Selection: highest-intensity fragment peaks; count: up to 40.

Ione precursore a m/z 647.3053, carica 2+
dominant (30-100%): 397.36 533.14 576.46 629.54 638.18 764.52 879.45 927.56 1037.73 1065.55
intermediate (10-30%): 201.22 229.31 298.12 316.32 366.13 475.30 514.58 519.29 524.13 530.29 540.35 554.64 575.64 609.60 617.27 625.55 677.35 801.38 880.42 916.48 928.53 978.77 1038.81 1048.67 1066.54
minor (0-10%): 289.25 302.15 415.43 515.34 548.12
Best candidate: DISVDSTTWNR, probability 99%
Mods: none | Formula: C54H84N16O21 | Theoretical neutral mass: 1292.5997 Da | Share of listed intensity explained: 55% | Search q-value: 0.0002 | From protein: Transcriptional regulator, CarD family (MXAN_2627, Q1D927) | Precursor neutral mass: 1292.596 Da | Order taken from the database: D1-I2, N10-R11
Annotation:
201.22: a2
229.31: b2
289.25: y2
298.12: b3-H2O
316.32: b3
475.30: y3
530.29: b5
533.14: y9++
576.46: y4
617.27: b6
638.18: prec-H2O++
677.35: y5
764.52: y6
801.38: b8-H2O
879.45: y7
880.42: y7 iso1
1065.55: y9
1066.54: y9 iso1

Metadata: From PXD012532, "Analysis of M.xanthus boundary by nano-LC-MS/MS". Derived from Myxococcus xanthus DK 1622. Recorded for this sample: strain: DK1622; material: colony cells from interaction zone; medium: CTT agar (1.5%); pairing: wild type with wild type (non-boundary); genotype: wild type. The peptides come from proteins digested with trypsin. Instrument used: LTQ Orbitrap Velos. Fragmentation used: CID. The fragment scans are low resolution (about ±0.5 m/z).